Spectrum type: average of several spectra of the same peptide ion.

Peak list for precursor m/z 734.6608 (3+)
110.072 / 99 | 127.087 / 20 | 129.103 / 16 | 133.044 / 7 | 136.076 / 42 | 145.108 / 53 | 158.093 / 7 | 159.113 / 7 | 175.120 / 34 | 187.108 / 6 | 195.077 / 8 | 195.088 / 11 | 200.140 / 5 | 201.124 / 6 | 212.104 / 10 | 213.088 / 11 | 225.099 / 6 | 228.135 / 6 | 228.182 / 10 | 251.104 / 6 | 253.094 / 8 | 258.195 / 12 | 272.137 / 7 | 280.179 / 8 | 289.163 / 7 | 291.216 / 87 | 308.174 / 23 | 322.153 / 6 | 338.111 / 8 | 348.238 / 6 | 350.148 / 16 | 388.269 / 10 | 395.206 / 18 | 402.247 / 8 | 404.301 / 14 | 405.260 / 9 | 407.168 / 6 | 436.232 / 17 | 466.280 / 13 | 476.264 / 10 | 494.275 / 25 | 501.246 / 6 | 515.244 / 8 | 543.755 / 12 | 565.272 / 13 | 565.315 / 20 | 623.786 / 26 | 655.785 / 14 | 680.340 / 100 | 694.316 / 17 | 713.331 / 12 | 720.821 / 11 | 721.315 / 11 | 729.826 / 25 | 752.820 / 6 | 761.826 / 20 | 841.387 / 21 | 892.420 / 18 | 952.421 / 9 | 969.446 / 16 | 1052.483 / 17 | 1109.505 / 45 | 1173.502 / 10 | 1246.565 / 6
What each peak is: 175.12 is y1, 289.16 is y2, 436.23 is y3, 565.27 is y4, 694.32 is y5, 841.39 is y6, 969.45 is y7, 1173.50 is y9, 655.79 is y10++, 761.83 is y12++, 308.17 is b1, 395.21 is b2, 494.28 is b3, 565.32 is b4, 680.34 is b5, 892.42 is b7, 515.24 is b8++, 543.76 is b9++, 158.09 is y1-NH3, 272.14 is y2-NH3, 952.42 is y7-NH3, 1052.48 is y8-CH4SO, 1109.51 is y9-CH4SO, 1246.57 is y10-CH4SO, 623.79 is y10-CH4SO++, 729.83 is y12-CH4SO++, 752.82 is y12-H2O++, 476.26 is b3-H2O, 280.18 is a1, 466.28 is a3, 713.33 is prec-CH4SO+++, 159.11 is SV-CO internal, 187.11 is SV internal, 195.09 is HG internal, 213.09 is DP internal, 225.10 is DH-CO internal, 253.09 is DH internal, 350.15 is PDH internal, 407.17 is PDHG internal, 110.07 is imm(H), 136.08 is imm(Y), 145.11 is tag ion
Possible sequences: {"(itraq4)-YSVADPDHGM(ox)QFEEFNR": "99%"}
Modifications: an iTRAQ 4-plex tag on the N-terminus and oxidation on M10
Theoretical neutral mass: 2200.9606 Da
Intensity explained: 75%
Order taken from the database: P6-D7

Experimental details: Taxon: Plasmodium falciparum. Ion dissociation was performed by HCD.